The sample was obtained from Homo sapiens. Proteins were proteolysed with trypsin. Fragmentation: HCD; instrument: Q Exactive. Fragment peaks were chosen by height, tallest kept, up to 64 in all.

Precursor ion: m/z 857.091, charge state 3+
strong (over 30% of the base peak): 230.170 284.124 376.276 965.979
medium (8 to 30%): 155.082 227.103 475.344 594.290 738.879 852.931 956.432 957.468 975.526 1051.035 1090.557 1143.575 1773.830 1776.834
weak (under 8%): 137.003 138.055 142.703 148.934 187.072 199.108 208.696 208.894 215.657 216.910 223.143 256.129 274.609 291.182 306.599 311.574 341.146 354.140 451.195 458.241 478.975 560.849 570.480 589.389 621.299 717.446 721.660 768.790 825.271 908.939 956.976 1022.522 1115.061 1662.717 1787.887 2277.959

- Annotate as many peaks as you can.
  [(376.276, "y1"), (475.344, "y2"), (589.389, "y3"), (717.446, "y4"), (975.526, "y6"), (1090.557, "y7"), (738.879, "y10(2+)"), (852.931, "y12(2+)"), (965.979, "y14(2+)"), (1022.522, "y15(2+)"), (1051.035, "y16(2+)"), (1115.061, "y17(2+)"), (1143.575, "y18(2+)"), (155.082, "b2"), (284.124, "b3"), (341.146, "b4"), (908.939, "y13-NH3(2+)"), (956.976, "y14-H2O(2+)"), (957.468, "y14-NH3(2+)"), (451.195, "b5-H2O"), (621.299, "b7-H2O"), (256.129, "a3"), (187.072, "int(EG)"), (199.108, "int(PE-CO)"), (227.103, "int(PE)"), (230.170, "whole tag")]

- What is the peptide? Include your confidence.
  {"GPEGQGLPEVETREDEEQNVK[+229.1629]": 0.99}

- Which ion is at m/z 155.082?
  Peak at m/z 155.082, assigned b2: the first 2 residues (GP), charge 1+.

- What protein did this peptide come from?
  Coiled-coil domain-containing protein 93 (CCDC93, Q567U6), residues 6 to 26.

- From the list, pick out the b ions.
  b2, b3 and b4.

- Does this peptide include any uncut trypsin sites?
  1, namely after R13.